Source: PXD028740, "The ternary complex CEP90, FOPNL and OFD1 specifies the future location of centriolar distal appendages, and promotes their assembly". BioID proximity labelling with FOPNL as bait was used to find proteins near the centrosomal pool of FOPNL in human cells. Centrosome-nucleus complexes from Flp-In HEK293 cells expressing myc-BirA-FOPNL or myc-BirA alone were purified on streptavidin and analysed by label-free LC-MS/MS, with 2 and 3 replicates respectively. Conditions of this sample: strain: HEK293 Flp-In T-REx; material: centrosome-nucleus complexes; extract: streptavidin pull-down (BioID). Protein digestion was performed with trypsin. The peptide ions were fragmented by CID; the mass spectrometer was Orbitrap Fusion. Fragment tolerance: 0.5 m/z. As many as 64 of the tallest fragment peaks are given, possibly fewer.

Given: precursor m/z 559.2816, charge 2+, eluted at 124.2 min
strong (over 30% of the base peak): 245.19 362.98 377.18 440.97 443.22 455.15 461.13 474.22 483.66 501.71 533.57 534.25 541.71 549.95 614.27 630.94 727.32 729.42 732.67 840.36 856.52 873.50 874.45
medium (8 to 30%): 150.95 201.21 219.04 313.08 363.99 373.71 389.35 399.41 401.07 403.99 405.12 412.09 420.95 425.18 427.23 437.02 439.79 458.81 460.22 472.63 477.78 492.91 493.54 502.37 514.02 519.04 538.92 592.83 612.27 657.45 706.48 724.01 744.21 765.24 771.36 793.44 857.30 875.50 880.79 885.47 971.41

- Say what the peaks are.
  y2 (245.19) | b4-H2O (443.22) | b9 (873.50) | b7 (729.42) | y7 (657.45) | y4 (389.35) | y9 (875.50)

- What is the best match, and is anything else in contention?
    ELMSNGPGSII: probable, 95%

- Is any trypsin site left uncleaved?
  There are none.

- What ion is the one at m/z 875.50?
  At m/z 875.50 the ion is y9, which denotes the last 9 residues (MSNGPGSII), charge 1+.